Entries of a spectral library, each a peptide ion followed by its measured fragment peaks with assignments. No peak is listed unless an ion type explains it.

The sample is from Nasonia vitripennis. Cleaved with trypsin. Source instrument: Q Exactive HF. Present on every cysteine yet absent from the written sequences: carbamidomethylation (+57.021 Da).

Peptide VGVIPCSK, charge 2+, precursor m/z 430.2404
{70.066, 26%} P immonium
{72.081, 97%} V immonium
{84.081, 20%} K-NH3 immonium
{86.097, 100%} L/I immonium
{129.102, 40%} a2
{130.086, 11%} y1-NH3
{133.042, 6%} C(cam) immonium
{147.113, 15%} y1
{157.097, 12%} b2
{183.149, 6%} internal IP-CO
{185.165, 14%} internal VI-CO
{211.144, 11%} internal IP
{213.159, 6%} internal VI
{234.145, 6%} y2
{256.165, 19%} b3
{258.090, 9%} internal PC
{394.174, 6%} y3
{491.227, 65%} y4
{604.310, 11%} y5
Confidence: confident, 99%

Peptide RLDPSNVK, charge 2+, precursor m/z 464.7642
{70.066, 23%} P immonium
{72.081, 68%} V immonium
{84.081, 34%} K-NH3 immonium
{86.097, 37%} L/I immonium
{87.056, 17%} N immonium
{129.102, 85%} y1-H2O
{130.086, 30%} y1-NH3
{147.112, 84%} y1
{246.180, 15%} y2
{276.152, 11%} b5-H2O 2+
{385.218, 100%} b3
{544.308, 58%} y5
{569.300, 11%} b5
{683.345, 62%} b6
{754.417, 20%} a7
{782.417, 14%} b7
Confidence: confident, 99%

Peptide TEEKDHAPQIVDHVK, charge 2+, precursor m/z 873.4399
{129.102, 16%} y1-H2O
{231.097, 14%} b2
{237.134, 14%} internal HV
{253.093, 9%} internal DH
{383.242, 48%} y3
{498.266, 20%} y4
{585.252, 17%} b5-H2O
{597.332, 16%} y5
{603.259, 27%} b5
{682.328, 9%} b12 2+
{693.882, 14%} y12 2+
{712.326, 14%} a6
{740.321, 27%} b6
{749.396, 15%} y13-H2O 2+
{750.855, 62%} b13 2+
{758.405, 18%} y13 2+
{783.362, 16%} a7
{791.390, 10%} b14-H2O 2+
{793.352, 10%} b7-H2O
{800.388, 51%} b14 2+
{811.355, 71%} b7
{864.438, 61%} parent-H2O 2+
{935.530, 100%} y8
{1006.562, 37%} y9
{1143.625, 28%} y10
{1149.555, 13%} b10
{1248.606, 16%} b11
{1258.650, 26%} y11
{1363.651, 45%} b12
Confidence: fairly confident, 90%

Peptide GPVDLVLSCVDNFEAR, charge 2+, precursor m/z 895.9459
{127.086, 8%} a2
{155.081, 20%} b2
{175.118, 32%} y1
{201.122, 27%} internal LS
{229.117, 15%} internal DL
{230.076, 9%} internal DN
{246.155, 15%} y2
{312.154, 22%} internal PVD
{369.173, 33%} b4
{377.143, 10%} internal DNF
{482.259, 24%} b5
{636.310, 21%} y5
{751.329, 9%} y6
{1010.424, 27%} y8
{1097.468, 78%} y9
{1210.548, 100%} y10
{1309.611, 48%} y11
{1422.693, 10%} y12
Confidence: fairly confident, 90%